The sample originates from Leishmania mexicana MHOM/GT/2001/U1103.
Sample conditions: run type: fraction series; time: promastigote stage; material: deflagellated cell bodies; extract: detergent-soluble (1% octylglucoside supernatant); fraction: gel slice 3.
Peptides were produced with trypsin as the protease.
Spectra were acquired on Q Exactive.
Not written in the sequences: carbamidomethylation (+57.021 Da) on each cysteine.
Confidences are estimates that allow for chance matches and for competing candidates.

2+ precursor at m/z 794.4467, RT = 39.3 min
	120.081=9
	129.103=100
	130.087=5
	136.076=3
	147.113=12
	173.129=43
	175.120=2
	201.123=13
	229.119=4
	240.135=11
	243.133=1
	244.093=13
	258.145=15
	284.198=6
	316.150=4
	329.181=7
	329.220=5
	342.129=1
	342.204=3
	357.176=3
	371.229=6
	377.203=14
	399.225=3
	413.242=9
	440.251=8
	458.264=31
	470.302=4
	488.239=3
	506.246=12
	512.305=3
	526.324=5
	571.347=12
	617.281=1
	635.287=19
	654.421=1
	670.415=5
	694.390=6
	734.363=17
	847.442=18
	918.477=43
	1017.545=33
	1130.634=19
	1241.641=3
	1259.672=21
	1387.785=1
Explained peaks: 147.11 y1, 377.20 y3, 506.25 y4, 635.29 y5, 734.36 y6, 847.44 y7, 918.48 y8, 1017.55 y9, 1130.63 y10, 1259.67 y11, 1387.79 y12, 694.39 y12^2, 201.12 b2, 329.22 b3, 458.26 b4, 571.35 b5, 670.42 b6, 371.23 b7^2, 129.10 y1-18, 130.09 y1-17, 258.15 y2-18, 488.24 y4-18, 617.28 y5-18, 440.25 b4-18, 173.13 a2, 229.12 internal VE, 243.13 internal EL, 284.20 internal LVA, 342.20 internal ELV, 413.24 internal ELVA
Call: SLKELVALVEETEK, 0.99
Mods: none | Calculated monoisotopic mass: 1586.8767 Da | Cleavages seen: 11 of 13 | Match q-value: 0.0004 | Protein: Eukaryotic translation initiation factor 3 subunit 8 (LMXM_36_6980, E9AUD5) | Location: 133-146 | Protein's organism: Leishmania mexicana